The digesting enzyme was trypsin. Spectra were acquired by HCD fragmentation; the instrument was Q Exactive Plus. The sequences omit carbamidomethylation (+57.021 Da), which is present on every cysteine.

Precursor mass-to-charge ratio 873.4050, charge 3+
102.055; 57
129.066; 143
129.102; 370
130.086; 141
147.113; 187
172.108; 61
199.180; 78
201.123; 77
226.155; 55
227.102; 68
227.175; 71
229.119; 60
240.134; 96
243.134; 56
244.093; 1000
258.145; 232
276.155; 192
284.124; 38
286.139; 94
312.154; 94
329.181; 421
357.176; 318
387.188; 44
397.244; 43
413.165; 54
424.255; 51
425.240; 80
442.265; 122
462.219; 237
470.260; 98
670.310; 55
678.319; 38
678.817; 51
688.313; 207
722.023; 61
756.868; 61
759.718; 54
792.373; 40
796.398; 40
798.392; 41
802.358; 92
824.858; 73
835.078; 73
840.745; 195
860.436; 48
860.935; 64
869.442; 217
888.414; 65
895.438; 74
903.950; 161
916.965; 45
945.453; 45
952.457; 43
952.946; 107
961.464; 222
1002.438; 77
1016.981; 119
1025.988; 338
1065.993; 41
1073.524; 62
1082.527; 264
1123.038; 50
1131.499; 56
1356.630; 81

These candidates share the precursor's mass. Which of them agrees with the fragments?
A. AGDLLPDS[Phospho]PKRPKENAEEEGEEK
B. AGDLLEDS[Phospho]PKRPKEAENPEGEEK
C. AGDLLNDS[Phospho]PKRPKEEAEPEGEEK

B

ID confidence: 99%
Fragment matches:
* 102.055 = immonium E
* 129.066 = b2
* 129.102 = y1-H2O
* 130.086 = y1-NH3
* 147.113 = y1
* 199.180 = internal LL-CO
* 201.123 = internal DL-CO
* 226.155 = internal PK
* 227.102 = internal PE
* 227.175 = internal LL
* 229.119 = internal DL
* 243.134 = internal LE
* 244.093 = b3
* 258.145 = y2-H2O
* 276.155 = y2
* 284.124 = internal PEG
* 286.139 = internal GDL
* 329.181 = a4
* 357.176 = b4
* 387.188 = y3-H2O
* 413.165 = internal PEGE
* 442.265 = a5
* 462.219 = y4
* 470.260 = b5
* 670.310 = y6-H2O
* 678.817 = y12^2+
* 688.313 = y6
* 756.868 = y13^2+
* 792.373 = y20^3+
* 802.358 = y7
* 840.745 = precursor-H3PO4^3+
* 860.436 = y15-H2O^2+
* 860.935 = y15-NH3^2+
* 869.442 = y15^2+
* 903.950 = y16-H3PO4^2+
* 916.965 = b17-H3PO4^2+
* 952.946 = y16^2+
* 961.464 = y17-H3PO4^2+
* 1002.438 = y9
* 1025.988 = y18-H3PO4^2+
* 1082.527 = y19-H3PO4^2+
* 1123.038 = b21-H3PO4^2+
* 1356.630 = y12